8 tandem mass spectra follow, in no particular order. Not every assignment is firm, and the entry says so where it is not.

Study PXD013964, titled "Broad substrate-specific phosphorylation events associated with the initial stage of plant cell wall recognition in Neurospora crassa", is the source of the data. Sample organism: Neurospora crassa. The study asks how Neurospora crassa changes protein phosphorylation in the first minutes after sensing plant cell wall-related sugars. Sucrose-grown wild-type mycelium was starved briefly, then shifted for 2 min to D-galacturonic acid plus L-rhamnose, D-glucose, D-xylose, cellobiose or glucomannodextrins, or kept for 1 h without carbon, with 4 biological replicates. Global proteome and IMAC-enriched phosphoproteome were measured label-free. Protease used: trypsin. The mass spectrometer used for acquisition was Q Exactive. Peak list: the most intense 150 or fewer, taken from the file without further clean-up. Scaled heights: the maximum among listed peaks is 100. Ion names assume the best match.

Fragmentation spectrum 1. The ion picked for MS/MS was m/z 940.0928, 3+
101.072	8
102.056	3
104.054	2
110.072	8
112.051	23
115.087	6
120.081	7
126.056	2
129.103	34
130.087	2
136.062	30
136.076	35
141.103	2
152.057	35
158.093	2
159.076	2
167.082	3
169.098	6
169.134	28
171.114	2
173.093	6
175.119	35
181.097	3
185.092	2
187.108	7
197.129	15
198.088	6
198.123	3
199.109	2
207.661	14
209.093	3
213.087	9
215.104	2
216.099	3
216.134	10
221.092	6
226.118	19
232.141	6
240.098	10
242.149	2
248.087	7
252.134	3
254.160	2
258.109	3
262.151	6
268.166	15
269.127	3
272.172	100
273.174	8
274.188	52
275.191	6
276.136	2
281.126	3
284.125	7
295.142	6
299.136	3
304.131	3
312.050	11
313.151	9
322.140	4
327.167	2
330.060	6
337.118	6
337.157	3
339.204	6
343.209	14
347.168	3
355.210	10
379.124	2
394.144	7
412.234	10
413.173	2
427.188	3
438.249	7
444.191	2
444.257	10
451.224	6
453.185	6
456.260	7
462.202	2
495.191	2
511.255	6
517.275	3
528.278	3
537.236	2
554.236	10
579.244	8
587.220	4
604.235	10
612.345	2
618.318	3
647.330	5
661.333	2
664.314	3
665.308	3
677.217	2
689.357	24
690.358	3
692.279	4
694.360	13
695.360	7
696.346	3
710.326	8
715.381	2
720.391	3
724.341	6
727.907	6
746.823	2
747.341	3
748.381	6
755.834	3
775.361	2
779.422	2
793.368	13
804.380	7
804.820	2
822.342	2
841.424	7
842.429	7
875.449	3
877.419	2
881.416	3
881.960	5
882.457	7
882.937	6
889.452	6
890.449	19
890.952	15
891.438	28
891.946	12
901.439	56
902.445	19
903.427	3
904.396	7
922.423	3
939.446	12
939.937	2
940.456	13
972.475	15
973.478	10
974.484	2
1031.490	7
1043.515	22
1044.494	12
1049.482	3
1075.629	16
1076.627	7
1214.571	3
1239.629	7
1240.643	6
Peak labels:
175.119,y1 +R
274.188,y2 +V
517.275,y5 +GAD
618.318,y6 +T
689.357,y7 +A
804.380,y8 +D
901.439,y9 +P
451.224,y9(2+)
972.475,y10 +A
1043.515,y11 +A
1239.629,y13 +PV
216.134,b2 +SK
528.278,b5 +PSQ
158.093,y1-17
198.123,b2-18
199.109,b2-17
511.255,b5-17
922.423,b9-17
242.149,int(VAA)
268.166,int(PVA)
284.125,int(PDA)
295.142,int(PSQ-18)
313.151,int(PSQ)
339.204,int(PVAA)
101.072,Imm-Q
102.056,Imm-E
275.191,y2 M+1
690.358,y7 M+1
902.445,y9 M+1
973.478,y10 M+1
974.484,y10 M+2
1240.643,y13 M+1
Best match: SKPSQPDAQQS[+79.9663]TDEPVAAPDATGADVR 60%; alternatively SKPSQPDAQQST[+79.9663]DEPVAAPDATGADVR 30%
Organism: Neurospora crassa

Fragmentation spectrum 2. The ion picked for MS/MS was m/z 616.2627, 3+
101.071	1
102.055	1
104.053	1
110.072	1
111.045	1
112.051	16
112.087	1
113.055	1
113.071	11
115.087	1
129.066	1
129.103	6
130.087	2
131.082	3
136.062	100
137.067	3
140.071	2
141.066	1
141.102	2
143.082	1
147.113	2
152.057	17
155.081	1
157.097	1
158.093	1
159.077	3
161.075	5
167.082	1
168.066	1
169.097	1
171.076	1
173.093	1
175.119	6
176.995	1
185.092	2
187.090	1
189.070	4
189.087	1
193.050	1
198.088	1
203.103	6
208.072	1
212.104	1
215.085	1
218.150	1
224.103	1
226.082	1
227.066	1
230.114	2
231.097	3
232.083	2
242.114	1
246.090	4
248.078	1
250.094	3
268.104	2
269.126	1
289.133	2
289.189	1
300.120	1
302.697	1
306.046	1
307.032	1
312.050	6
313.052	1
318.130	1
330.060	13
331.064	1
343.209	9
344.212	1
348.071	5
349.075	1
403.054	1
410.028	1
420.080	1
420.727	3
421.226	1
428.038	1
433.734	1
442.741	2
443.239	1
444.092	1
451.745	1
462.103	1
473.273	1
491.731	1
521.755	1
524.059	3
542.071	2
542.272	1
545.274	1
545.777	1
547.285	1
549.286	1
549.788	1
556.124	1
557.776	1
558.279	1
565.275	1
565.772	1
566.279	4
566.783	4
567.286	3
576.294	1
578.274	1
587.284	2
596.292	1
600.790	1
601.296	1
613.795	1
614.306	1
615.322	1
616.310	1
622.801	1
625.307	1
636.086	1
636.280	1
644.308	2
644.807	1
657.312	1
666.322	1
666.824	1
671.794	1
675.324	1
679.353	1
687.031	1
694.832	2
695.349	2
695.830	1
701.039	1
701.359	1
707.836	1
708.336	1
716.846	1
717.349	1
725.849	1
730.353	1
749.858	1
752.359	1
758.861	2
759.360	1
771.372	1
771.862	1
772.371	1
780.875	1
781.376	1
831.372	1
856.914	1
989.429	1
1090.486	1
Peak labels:
175.119,y1 +R
343.209,y3 +PA
491.731,y9(2+)
636.280,y12(2+) +SSD
671.794,y13(2+) +A
189.070,b2 +GM
246.090,b3 +G
158.093,y1-17
442.741,y9-98(2+)
587.284,y12-98(2+)
622.801,y13-98(2+)
666.322,y14-98(2+)
716.846,y15-98(2+)
752.359,y16-98(2+)
780.875,y17-98(2+)
161.075,a2
104.053,Imm-M
112.087,Imm-R-17
344.212,y3 M+1
443.239,y9-98(2+) M+1
666.824,y14-98(2+) M+1
717.349,y15-98(2+) M+1
781.376,y17-98(2+) M+1
Best match: GMGATSASSDGSGRTT[+79.9663]PAR 35%; alternatively GMGATSASS[+79.9663]DGSGRTTPAR 20%; alternatively GMGATSAS[+79.9663]SDGSGRTTPAR 15%; alternatively GMGATSASSDGS[+79.9663]GRTTPAR 10%

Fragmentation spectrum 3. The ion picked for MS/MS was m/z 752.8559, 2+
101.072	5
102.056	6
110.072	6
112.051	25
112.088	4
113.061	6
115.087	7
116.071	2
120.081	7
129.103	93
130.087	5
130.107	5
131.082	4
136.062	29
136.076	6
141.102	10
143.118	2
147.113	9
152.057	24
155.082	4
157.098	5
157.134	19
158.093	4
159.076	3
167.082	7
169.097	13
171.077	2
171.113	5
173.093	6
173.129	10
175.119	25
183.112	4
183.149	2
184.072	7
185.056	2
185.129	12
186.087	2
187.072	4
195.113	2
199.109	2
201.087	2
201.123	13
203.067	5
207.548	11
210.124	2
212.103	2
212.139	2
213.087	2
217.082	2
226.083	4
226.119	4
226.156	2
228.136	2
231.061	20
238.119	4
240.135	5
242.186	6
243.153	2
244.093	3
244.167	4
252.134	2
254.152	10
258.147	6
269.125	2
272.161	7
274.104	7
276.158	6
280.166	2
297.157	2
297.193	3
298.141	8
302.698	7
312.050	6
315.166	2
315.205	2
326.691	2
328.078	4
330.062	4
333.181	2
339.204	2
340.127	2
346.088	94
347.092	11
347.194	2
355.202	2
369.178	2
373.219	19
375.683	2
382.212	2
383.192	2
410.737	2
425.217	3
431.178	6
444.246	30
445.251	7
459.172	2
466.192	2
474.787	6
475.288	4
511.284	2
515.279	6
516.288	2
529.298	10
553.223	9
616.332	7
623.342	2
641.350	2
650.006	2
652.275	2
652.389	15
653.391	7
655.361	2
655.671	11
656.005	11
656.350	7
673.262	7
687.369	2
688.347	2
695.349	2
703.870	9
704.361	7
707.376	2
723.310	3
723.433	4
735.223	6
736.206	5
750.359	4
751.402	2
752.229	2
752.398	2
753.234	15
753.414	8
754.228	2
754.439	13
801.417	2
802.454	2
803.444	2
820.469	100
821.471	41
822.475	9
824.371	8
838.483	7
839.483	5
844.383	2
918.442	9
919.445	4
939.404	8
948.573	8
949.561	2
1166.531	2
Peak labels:
175.119,y1 +R
373.219,y3 +PT
750.359,y6 +PLS[+79.9663]
375.683,y6(2+)
918.442,y8 +PA
695.349,y12(2+)
231.061,b2 +DD
346.088,b3 +D
459.172,b4 +I
158.093,y1-17
326.691,y6-98(2+)
820.469,y8-98
410.737,y8-98(2+)
474.787,y9-98(2+)
328.078,b3-18
369.178,b7-18(2+)
203.067,a2
431.178,a4
703.870,prec-98(2+)
297.193,int(KPA)
112.088,Imm-R-17
347.092,b3 M+1
475.288,y9-98(2+) M+1
821.471,y8-98 M+1
822.475,y8-98 M+2
919.445,y8 M+1
Best match: DDDIKPAPLS[+79.9663]PTR 99%
Organism: Neurospora crassa

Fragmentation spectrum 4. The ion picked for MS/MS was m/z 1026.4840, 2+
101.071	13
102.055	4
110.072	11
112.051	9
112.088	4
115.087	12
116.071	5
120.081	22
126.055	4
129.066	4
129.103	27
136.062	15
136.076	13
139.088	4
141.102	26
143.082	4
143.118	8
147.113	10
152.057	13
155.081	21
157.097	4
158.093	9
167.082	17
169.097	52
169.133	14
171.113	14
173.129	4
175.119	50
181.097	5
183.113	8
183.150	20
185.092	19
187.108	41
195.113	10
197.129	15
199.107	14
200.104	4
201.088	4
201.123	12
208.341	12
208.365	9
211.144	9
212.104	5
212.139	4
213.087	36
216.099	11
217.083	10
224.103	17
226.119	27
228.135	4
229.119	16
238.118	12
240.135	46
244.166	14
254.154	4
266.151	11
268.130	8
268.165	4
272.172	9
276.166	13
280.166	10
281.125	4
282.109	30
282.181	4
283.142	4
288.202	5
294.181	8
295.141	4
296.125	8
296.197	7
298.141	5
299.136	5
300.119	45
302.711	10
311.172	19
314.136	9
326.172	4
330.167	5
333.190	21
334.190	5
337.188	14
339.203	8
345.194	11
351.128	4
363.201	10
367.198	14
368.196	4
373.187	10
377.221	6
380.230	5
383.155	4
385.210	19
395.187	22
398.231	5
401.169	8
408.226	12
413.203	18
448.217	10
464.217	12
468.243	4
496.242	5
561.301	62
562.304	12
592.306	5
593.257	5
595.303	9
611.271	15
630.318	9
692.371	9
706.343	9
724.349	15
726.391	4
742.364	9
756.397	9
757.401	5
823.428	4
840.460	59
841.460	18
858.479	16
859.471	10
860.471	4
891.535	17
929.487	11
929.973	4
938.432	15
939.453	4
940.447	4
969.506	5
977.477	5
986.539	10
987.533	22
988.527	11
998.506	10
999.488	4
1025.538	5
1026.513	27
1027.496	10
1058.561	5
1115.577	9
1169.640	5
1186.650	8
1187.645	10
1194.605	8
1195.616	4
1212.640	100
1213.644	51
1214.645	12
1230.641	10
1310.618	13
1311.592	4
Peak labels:
175.119,y1 +R
276.166,y2 +T
363.201,y3 +S
561.301,y5 +PT
938.432,y8 +PIS[+79.9663]
1310.618,y12
229.119,b2 +LD
330.167,b3 +T
742.364,b7
158.093,y1-17
630.318,y6-98
840.460,y8-98
987.533,y9-98
1058.561,y10-98
1115.577,y11-98
1212.640,y12-98
611.271,b6-18
724.349,b7-18
201.123,a2
226.119,int(PGA)
268.165,int(LPG)
282.109,int(PDS-18)
296.125,int(DTP-18)
300.119,int(PDS)
314.136,int(DTP)
339.203,int(LPGA)
373.187,int(PGAF)
401.169,int(TPDS)
413.203,int(PDSL)
112.088,Imm-R-17
120.081,Imm-F
562.304,y5 M+1
841.460,y8-98 M+1
1213.644,y12-98 M+1
1214.645,y12-98 M+2
Best match: LDTPDSLPGAFPIS[+79.9663]PTSTR 99%
Organism: Neurospora crassa

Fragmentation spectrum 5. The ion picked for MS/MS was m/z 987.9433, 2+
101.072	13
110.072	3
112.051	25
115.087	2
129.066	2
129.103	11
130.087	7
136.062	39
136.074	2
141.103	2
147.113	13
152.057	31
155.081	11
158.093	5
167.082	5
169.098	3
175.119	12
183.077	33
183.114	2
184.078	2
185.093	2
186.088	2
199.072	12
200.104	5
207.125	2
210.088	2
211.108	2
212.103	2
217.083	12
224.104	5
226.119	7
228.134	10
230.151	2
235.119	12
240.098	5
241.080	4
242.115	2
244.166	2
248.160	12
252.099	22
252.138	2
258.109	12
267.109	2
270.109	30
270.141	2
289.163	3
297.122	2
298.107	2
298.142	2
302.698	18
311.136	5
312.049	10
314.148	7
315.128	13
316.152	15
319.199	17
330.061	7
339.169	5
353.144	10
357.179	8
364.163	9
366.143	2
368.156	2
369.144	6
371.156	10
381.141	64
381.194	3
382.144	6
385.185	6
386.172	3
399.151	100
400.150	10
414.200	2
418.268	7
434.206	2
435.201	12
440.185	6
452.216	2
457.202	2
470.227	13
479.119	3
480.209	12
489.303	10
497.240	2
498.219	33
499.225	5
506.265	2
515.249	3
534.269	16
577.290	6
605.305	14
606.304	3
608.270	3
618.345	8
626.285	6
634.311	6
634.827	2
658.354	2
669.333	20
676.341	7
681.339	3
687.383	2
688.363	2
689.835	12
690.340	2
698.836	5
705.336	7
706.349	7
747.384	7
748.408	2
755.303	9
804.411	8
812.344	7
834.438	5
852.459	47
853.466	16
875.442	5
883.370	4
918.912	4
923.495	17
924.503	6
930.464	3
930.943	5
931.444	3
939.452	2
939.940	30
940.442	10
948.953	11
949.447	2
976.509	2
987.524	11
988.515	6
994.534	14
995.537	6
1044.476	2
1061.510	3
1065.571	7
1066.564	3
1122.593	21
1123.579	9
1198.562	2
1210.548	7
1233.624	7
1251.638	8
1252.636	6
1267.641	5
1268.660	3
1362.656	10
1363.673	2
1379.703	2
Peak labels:
147.113,y1 +K
248.160,y2 +T
319.199,y3 +A
418.268,y4 +V
489.303,y5 +A
618.345,y6 +E
852.459,y8 +PH
923.495,y9 +A
994.534,y10 +A
1065.571,y11 +A
1122.593,y12 +G
1251.638,y13 +E
1379.703,y14 +Q
804.411,y16(2+) +EV
129.103,y1-18
130.087,y1-17
230.151,y2-18
834.438,y8-18
1233.624,y13-18
1362.656,y14-17
681.339,y14-18(2+)
183.077,b2-98
270.109,b3-98
399.151,b4-98
479.119,b4-18
498.219,b5-98
626.285,b6-98
812.344,b8-98
883.370,b9-98
200.104,int(GAA)
240.098,int(EGA-18)
258.109,int(EGA)
297.122,int(QEG-18)
298.142,int(SEV-18)
315.128,int(QEG)
316.152,int(SEV)
339.169,int(EVQ-18)
357.179,int(EVQ)
364.163,int(PHE)
414.200,int(VQEG)
435.201,int(APHE)
534.269,int(PHEAV)
605.305,int(PHEAVA)
101.072,Imm-Q
110.072,Imm-H
184.078,b2-98 M+1
499.225,b5-98 M+1
606.304,int(PHEAVA) M+1
853.466,y8 M+1
924.503,y9 M+1
995.537,y10 M+1
1252.636,y13 M+1
Best match: [+42.0106]-S[+79.9663]ASEVQEGAAAPHEAVATK 70%; alternatively [+42.0106]-SAS[+79.9663]EVQEGAAAPHEAVATK 30%
Organism: Neurospora crassa

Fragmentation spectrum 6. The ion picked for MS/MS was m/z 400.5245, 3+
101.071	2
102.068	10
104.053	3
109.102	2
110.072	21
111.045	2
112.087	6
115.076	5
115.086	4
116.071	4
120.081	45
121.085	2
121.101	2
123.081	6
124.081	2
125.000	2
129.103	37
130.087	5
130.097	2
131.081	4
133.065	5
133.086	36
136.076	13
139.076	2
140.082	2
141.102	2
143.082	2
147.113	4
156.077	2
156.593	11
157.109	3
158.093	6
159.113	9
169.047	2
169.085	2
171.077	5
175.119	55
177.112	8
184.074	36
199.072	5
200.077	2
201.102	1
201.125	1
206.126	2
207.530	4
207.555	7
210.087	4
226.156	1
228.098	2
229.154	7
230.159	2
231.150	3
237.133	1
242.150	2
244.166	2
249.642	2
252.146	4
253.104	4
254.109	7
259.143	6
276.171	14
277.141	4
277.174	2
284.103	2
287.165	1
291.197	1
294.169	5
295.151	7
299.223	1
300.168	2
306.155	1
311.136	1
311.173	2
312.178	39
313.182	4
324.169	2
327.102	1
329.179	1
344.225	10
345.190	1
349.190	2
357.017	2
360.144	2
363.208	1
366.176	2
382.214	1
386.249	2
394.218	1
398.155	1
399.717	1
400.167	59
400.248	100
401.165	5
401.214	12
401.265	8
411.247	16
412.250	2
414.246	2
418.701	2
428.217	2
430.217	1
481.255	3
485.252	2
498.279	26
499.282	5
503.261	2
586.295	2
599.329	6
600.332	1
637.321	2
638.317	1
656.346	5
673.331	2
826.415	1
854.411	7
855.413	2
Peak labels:
175.119,y1 +R
312.178,y2 +H
156.593,y2(2+)
411.247,y3 +V
206.126,y3(2+)
498.279,y4 +S
249.642,y4(2+)
599.329,y5 +T
300.168,y5(2+)
656.346,y6 +G
276.171,b2 +KF
157.109,y1-18
158.093,y1-17
294.169,y2-18
295.151,y2-17
394.218,y3-17
481.255,y4-17
826.415,y8-98
259.143,b2-17
345.190,b3-98
503.261,b5-98
237.133,int(VH)
306.155,int(SVH-18)
324.169,int(SVH)
110.072,Imm-H
112.087,Imm-R-17
120.081,Imm-F
121.085,Imm-F M+1
277.174,b2 M+1
313.182,y2 M+1
412.250,y3 M+1
499.282,y4 M+1
600.332,y5 M+1
Best match: KFS[+79.9663]TGTSVHR 50%; alternatively KFST[+79.9663]GTSVHR 50%
Organism: Neurospora crassa

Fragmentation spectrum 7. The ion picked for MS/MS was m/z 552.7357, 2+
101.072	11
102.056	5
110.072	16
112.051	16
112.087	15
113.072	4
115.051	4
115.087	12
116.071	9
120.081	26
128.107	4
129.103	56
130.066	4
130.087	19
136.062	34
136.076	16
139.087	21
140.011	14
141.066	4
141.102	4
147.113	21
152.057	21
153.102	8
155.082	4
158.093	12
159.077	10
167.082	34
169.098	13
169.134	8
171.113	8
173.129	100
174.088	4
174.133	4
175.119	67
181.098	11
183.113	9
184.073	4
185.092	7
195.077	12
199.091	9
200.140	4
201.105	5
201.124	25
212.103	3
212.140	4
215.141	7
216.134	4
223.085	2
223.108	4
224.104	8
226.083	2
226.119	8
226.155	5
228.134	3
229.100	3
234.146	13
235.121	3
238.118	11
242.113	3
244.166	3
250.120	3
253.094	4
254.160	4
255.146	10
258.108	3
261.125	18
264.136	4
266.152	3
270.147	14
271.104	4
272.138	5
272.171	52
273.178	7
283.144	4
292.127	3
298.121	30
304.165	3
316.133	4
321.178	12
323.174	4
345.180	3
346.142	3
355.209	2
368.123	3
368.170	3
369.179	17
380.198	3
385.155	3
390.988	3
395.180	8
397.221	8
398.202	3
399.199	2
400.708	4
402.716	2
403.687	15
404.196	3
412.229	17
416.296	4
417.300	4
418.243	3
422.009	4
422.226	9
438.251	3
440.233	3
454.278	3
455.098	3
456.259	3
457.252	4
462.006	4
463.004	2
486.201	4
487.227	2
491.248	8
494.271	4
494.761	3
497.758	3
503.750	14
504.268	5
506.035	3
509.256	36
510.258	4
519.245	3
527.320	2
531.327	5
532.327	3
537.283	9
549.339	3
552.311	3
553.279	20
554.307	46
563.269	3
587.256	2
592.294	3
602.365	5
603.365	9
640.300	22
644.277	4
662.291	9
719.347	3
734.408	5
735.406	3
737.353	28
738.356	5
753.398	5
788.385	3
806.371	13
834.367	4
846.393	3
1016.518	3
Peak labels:
147.113,y1 +K
234.146,y2 +S
321.178,y3 +S
422.226,y4 +T
509.256,y5 +S
640.300,y6 +M
737.353,y7 +P
369.179,y7(2+)
201.124,b2 +SL
368.123,b3 +S[+79.9663]
129.103,y1-18
130.087,y1-17
216.134,y2-18
491.248,y5-18
719.347,y7-18
806.371,y8-98
403.687,y8-98(2+)
183.113,b2-18
270.147,b3-98
173.129,a2
503.750,prec-98(2+)
298.121,int(PMS-18)
316.133,int(PMS)
174.133,a2 M+1
510.258,y5 M+1
738.356,y7 M+1
Best match: SLS[+79.9663]PMSTSSK 99%
Organism: Neurospora crassa

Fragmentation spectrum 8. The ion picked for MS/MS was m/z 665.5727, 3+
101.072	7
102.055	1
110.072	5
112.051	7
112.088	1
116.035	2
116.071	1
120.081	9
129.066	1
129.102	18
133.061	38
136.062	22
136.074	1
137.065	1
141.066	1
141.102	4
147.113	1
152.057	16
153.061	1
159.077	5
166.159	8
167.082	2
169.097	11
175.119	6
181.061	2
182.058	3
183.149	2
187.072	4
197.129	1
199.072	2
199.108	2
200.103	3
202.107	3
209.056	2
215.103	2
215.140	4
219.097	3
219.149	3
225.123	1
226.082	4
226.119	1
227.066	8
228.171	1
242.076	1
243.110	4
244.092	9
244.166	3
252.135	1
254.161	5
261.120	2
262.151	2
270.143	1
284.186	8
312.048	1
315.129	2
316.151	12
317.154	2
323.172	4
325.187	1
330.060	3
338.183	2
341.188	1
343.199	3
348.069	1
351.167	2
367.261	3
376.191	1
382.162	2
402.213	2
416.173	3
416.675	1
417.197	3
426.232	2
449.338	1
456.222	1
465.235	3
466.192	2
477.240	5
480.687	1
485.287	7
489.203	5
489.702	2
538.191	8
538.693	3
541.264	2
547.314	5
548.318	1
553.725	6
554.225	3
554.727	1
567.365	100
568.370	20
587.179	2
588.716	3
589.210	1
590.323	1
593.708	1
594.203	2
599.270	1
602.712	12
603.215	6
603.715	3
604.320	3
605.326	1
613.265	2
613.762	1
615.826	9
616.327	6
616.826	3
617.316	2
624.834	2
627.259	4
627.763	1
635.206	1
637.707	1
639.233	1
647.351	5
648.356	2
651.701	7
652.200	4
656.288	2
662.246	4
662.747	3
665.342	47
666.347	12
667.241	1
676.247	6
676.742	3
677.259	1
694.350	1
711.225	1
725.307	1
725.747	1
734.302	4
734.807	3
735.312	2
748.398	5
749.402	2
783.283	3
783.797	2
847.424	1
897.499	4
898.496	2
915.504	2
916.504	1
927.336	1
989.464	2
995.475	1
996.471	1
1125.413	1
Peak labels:
133.061,y1 +N
261.120,y2 +Q
228.171,b2 +KV
343.199,b3 +D
587.179,b9(2+)
651.701,b10(2+) +E
116.035,y1-17
243.110,y2-18
244.092,y2-17
315.129,y3-17
325.187,b3-18
426.232,b4-98
541.264,b5-98
656.288,b6-98
538.191,b9-98(2+)
602.712,b10-98(2+)
676.247,b11-98(2+)
101.072,Imm-Q
102.055,Imm-E
110.072,Imm-H
120.081,Imm-F
538.693,b9-98(2+) M+1
603.215,b10-98(2+) M+1
603.715,b10-98(2+) M+2
652.200,b10(2+) M+1
Best match: KVDT[+79.9663]DDS[+79.9663]HDEFVDAQN 99%
Organism: Neurospora crassa